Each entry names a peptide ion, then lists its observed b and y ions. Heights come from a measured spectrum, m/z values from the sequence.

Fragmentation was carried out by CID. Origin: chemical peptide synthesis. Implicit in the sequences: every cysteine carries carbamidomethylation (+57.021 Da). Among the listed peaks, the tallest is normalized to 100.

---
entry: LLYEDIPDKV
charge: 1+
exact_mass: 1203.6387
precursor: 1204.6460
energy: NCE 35
MZ: [361.21, 390.24, 458.26, 519.28, 571.34, 634.31, 686.37, 747.39, 815.41, 844.45, 959.47, 978.48, 1087.57, 1091.56]
ab: [3, 4, 100, 5, 46, 42, 14, 39, 7, 2, 4, 20, 5, 2]
assignment: ["y3", "b3", "y4", "b4", "y5", "b5", "y6", "b6", "y7", "b7", "b8", "y8", "b9", "y9"]

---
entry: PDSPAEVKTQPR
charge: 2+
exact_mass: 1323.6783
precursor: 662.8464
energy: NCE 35
MZ: [213.09, 272.17, 300.12, 397.17, 400.23, 412.71, 429.25, 463.23, 464.76, 468.21, 501.28, 513.29, 527.26, 556.81, 575.79, 597.25, 614.32, 629.37, 696.32, 728.44, 824.41, 857.48, 925.46, 928.52, 1025.57, 1053.52, 1112.61, 1150.57, 1227.63]
ab: [2, 6, 4, 2, 3, 1, 2, 1, 3, 1, 13, 11, 1, 100, 1, 5, 6, 18, 4, 15, 3, 8, 1, 4, 11, 3, 3, 1, 1]
assignment: ["b2", "y2", "b3", "b4", "y3", "b8^2", "y7^2", "b9^2", "y8^2", "b5", "y4", "y9^2", "b10^2", "y10^2", "b11^2", "b6", "y11^2", "y5", "b7", "y6", "b8", "y7", "b9", "y8", "y9", "b10", "y10", "b11", "y11"]

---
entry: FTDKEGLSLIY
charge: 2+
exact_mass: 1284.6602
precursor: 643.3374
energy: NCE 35
MZ: [182.08, 249.12, 295.17, 311.15, 364.15, 396.20, 408.25, 439.72, 492.25, 495.28, 496.26, 519.28, 552.80, 569.80, 608.37, 665.39, 678.31, 791.39, 794.43, 878.43, 922.52, 991.51, 1037.55, 1104.59, 1138.60]
ab: [2, 3, 22, 1, 2, 1, 2, 2, 7, 6, 51, 1, 100, 2, 1, 2, 2, 22, 2, 11, 2, 70, 7, 17, 1]
assignment: ["y1", "b2", "y2", "b5^2", "b3", "b7^2", "y3", "b8^2", "b4", "y4", "b9^2", "y9^2", "b10^2", "y10^2", "y5", "y6", "b6", "b7", "y7", "b8", "y8", "b9", "y9", "b10", "y10"]

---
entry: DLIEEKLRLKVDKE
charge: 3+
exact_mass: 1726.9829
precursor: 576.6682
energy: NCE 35
MZ: [196.09, 229.12, 276.16, 309.68, 342.20, 364.69, 366.22, 391.18, 421.24, 444.27, 471.24, 490.25, 499.29, 500.81, 555.83, 564.86, 600.29, 618.35, 629.38, 669.41, 693.90, 726.92, 728.38, 731.43, 750.44, 790.97, 841.47, 887.53, 997.57, 1000.61, 1110.65, 1128.71, 1238.75, 1257.75, 1337.82]
ab: [1, 11, 7, 1, 3, 1, 1, 2, 1, 2, 3, 4, 5, 41, 10, 17, 1, 1, 20, 4, 70, 29, 5, 2, 100, 26, 1, 1, 1, 1, 1, 1, 1, 1, 1]
assignment: ["y3^2", "b2", "y2", "y5^2", "b3", "b6^2", "y6^2", "y3", "b7^2", "y7^2", "b4", "y4", "b8^2", "y8^2", "b9^2", "y9^2", "b5", "y5", "y10^2", "b11^2", "y11^2", "b12^2", "b6", "y6", "y12^2", "b13^2", "b7", "y7", "b8", "y8", "b9", "y9", "b10", "y10", "b11"]